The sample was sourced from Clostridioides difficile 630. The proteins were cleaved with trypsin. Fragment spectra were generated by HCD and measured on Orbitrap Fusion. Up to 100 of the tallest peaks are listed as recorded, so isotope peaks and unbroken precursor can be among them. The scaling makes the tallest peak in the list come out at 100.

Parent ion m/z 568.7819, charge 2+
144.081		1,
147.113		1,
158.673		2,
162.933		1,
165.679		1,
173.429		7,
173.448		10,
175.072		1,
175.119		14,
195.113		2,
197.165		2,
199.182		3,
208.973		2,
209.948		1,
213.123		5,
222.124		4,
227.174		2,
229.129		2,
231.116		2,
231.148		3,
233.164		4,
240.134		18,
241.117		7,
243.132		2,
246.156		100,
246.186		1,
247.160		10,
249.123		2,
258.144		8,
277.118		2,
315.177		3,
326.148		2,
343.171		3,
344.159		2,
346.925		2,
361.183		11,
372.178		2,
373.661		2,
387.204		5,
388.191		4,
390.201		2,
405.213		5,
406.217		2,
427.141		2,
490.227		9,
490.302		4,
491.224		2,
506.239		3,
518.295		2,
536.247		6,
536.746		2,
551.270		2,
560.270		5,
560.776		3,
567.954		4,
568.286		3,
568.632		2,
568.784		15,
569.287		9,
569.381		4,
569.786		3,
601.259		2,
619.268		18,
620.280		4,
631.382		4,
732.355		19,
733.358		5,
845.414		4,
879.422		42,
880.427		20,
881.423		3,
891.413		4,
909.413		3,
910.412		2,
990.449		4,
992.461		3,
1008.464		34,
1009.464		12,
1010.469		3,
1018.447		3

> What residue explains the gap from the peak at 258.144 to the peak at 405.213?
Taking the difference yields 147.069, in agreement with phenylalanine (F), residue mass 147.068.

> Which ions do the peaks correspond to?
246.156 y2, 879.422 y7, 1008.464 y8, 880.427 y7+i, 732.355 y6, 619.268 y5, 240.134 b2-H2O, 568.784 parent²⁺, 175.119 y1, 1009.464 y8+i, 361.183 y3, 247.160 y2+i, 569.287 parent²⁺+i, 490.227 y4, 258.144 b2, 241.117 b2-NH3, 733.358 y6+i, 405.213 b3, 387.204 b3-H2O, 560.270 parent-NH3²⁺, 891.413 b7, 990.449 y8-H2O, 388.191 b3-NH3, 490.302 a4, 881.423 y7+2i, 343.171 y3-H2O, 560.776 parent-NH3²⁺+i, 1010.469 y8+2i, 569.786 parent²⁺+2i, 229.129 y2-NH3, 249.123 int. EF-CO, 344.159 y3-NH3, 601.259 y5-H2O, 518.295 b4, 277.118 int. EF, 406.217 b3+i, 390.201 int. EFI, 243.132 int. IE, 372.178 int. IEE

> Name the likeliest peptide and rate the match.
KEFIEEN[Deamidated]AR [99%]

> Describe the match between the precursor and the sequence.
Error -1.5 ppm vs. calculated m/z 568.7828.

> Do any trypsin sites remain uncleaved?
1, located after K1.